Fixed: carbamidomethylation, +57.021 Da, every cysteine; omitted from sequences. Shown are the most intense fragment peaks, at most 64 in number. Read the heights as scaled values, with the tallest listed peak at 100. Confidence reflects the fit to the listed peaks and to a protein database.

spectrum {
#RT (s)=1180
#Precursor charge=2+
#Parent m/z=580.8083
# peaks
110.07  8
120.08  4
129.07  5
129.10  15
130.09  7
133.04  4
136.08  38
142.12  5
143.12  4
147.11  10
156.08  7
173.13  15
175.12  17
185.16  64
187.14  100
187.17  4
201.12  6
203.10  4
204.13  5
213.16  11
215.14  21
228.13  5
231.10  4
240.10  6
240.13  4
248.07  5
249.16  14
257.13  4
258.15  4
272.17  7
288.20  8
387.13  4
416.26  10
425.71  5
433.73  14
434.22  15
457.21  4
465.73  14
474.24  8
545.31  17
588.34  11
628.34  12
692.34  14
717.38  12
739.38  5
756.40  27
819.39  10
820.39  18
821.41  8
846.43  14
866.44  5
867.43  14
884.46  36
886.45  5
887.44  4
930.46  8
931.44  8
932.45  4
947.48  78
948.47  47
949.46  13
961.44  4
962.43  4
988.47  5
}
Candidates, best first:
* LVQQM[Oxidation]EQLR, probability 0.99
PTMs: oxidation on M5 | Molecular formula: C48H85N15O16S | Calculated mass: 1159.6019 Da | Precursor error: +0.1 ppm | Explained intensity: 36% | Measured neutral mass: 1159.602 Da | Specificity: one end was not made by the enzyme | Residues whose order the peaks leave open: L1-V2
Assigned peaks: 175.12 = y1, 288.20 = y2, 416.26 = y3, 545.31 = y4, 692.34 = y5, 820.39 = y6, 948.47 = y7, 213.16 = b2, 628.34 = y5-CH4SO, 756.40 = y6-CH4SO, 884.46 = y7-CH4SO, 930.46 = y7-H2O, 931.44 = y7-NH3, 465.73 = y7-H2O 2+, 185.16 = a2

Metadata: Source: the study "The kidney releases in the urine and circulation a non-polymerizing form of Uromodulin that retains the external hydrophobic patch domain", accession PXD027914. Source organism: Homo sapiens. Sample details: material: urine; method: Orbitrap Exploris 480, FAIMS 3 compensation voltages, 180 min gradient. Protease used: trypsin. Fragmented by HCD.